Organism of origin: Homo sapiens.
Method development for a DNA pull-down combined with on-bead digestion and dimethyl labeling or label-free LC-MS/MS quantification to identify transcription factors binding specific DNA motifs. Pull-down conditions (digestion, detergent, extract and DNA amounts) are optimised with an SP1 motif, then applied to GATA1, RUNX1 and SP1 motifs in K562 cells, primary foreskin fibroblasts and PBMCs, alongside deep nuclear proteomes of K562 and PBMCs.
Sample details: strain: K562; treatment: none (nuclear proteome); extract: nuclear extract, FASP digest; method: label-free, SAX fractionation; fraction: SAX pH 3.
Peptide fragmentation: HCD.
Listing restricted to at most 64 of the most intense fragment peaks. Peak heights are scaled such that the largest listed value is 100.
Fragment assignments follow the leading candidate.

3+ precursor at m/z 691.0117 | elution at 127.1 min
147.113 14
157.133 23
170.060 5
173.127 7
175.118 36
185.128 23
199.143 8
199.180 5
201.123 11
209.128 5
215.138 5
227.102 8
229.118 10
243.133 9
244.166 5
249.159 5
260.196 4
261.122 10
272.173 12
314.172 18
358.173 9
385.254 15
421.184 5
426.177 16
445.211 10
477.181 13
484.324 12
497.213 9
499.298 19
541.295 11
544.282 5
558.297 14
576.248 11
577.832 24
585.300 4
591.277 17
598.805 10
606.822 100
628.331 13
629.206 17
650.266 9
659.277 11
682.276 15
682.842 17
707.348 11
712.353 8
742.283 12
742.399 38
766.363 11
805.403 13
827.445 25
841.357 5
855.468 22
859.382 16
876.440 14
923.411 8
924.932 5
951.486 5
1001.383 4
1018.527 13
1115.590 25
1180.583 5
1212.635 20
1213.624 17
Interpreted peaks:
m/z 157.13: a(2)
m/z 175.12: y(1)
m/z 185.13: b(2)
m/z 201.12: internal VE-28
m/z 215.14: internal IE-28
m/z 227.10: internal EP
m/z 229.12: internal VE
m/z 243.13: internal IE
m/z 261.12: internal PY
m/z 314.17: b(3)
m/z 358.17: internal PPY
m/z 385.25: y(3)
m/z 445.21: b(4)
m/z 499.30: y(4)
m/z 544.28: b(5)
m/z 558.30: y(9)^2
m/z 585.30: internal PPYLN
m/z 606.82: y(10)^2
m/z 628.33: y(5)
m/z 805.40: y(14)-17^2
m/z 855.47: y(7)
m/z 859.38: b(8)
m/z 1018.53: y(8)
m/z 1115.59: y(9)
m/z 1212.64: y(10)
Sequence: AIEMVEGEPPYLNENPLR - almost certain
PTMs: none; Formula: C91H143N23O30S; Monoisotopic mass: 2070.0092 Da; Precursor mass error: +2.0 ppm